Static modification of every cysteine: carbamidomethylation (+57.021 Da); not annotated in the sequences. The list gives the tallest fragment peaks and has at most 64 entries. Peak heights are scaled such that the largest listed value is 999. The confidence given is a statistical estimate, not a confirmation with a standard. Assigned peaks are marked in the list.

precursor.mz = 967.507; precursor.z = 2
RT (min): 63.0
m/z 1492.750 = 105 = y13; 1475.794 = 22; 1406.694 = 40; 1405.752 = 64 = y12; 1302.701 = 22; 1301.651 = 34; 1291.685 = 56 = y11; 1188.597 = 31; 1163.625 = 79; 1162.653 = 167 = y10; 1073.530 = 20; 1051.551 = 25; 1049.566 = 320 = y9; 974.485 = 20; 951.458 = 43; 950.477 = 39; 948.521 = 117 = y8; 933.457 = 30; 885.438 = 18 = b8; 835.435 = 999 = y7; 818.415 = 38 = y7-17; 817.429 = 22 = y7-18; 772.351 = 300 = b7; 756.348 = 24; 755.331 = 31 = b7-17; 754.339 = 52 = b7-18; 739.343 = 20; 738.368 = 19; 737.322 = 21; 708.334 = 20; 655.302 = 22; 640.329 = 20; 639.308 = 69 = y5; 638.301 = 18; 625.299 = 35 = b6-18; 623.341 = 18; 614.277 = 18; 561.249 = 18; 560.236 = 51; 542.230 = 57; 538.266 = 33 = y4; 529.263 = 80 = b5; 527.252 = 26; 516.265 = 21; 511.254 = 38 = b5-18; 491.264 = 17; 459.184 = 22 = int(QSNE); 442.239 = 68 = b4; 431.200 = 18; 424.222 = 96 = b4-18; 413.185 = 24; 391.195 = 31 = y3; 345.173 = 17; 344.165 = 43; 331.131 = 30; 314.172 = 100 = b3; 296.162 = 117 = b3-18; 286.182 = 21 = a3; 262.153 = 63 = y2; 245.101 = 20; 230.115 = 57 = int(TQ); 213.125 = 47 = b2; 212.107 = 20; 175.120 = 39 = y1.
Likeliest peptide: (fo)-LATQSNEITIPVTFESR
ID confidence: probable
Close rivals: n/a
Modifications: formylation on the N-terminus
Calculated monoisotopic mass: 1932.9793 Da
Share of listed intensity explained: 77%
From protein: Heat shock protein beta-1 (HSPB1, P04792)
Stretches of unproven order: L1-A2, P11-V12

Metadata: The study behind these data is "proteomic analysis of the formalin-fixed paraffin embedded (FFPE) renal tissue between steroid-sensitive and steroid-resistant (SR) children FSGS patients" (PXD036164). Organism(s): Homo sapiens. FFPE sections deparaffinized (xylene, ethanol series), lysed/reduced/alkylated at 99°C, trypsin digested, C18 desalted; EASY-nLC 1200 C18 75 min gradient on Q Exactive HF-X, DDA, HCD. Conditions of this sample: material: kidney biopsy, formalin-fixed paraffin-embedded; clinical group: focal segmental glomerulosclerosis (children). Protein digestion was performed with trypsin. Spectra were acquired by HCD fragmentation.